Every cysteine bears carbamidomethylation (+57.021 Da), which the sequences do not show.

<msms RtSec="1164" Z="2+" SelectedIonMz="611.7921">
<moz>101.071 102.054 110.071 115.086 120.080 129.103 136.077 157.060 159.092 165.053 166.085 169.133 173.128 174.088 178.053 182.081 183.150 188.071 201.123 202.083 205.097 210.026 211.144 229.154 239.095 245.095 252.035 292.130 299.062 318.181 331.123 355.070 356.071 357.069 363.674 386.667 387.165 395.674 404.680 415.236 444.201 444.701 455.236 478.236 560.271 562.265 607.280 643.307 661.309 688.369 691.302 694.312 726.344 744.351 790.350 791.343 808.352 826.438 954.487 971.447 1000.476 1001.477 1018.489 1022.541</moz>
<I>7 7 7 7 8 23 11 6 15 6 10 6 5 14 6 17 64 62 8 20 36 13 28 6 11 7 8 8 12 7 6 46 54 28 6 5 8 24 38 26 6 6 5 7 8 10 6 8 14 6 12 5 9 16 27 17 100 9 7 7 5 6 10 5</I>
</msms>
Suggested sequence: NSEKTTM[Oxidation]PLW
Probability: 0.99
Alternative assignments: none
Chemical formula: C53H83N13O18S; Calculated monoisotopic mass: 1221.5700 Da; Error: -0.3 ppm; Intensity explained: 42%; Cleavages seen: 7 of 9; Precursor neutral mass: 1221.570 Da; Stretches of unproven order: N1-S2, K4-T5
Explained peaks: 205.10 = y1; 318.18 = y2; 415.24 = y3; 562.27 = y4; 202.08 = b2; 331.12 = b3; 560.27 = b5; 661.31 = b6; 808.35 = b7; 404.68 = b7^2+; 1018.49 = b9; 643.31 = b6-H2O; 744.35 = b7-CH4SO; 790.35 = b7-H2O; 395.67 = b7-H2O^2+; 444.20 = b8-H2O^2+; 954.49 = b9-CH4SO; 1000.48 = b9-H2O; 174.09 = a2; 478.24 = KTTM[Oxidation] internal; 102.05 = imm E; 159.09 = imm W; 444.70 = b8-H2O^2+ M+1; 1001.48 = b9-H2O M+1

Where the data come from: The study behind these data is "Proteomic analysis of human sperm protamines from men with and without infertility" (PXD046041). Taxonomy: Homo sapiens. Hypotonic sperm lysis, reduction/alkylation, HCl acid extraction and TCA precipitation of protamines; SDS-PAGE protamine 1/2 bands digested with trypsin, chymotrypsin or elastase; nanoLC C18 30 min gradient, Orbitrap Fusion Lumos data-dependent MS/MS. Sample conditions: material: sperm; extract: acid-extracted protamines, gel bands of protamine 1 and 2. The proteins had been digested by chymotrypsin. The spectra were recorded on Orbitrap Fusion Lumos.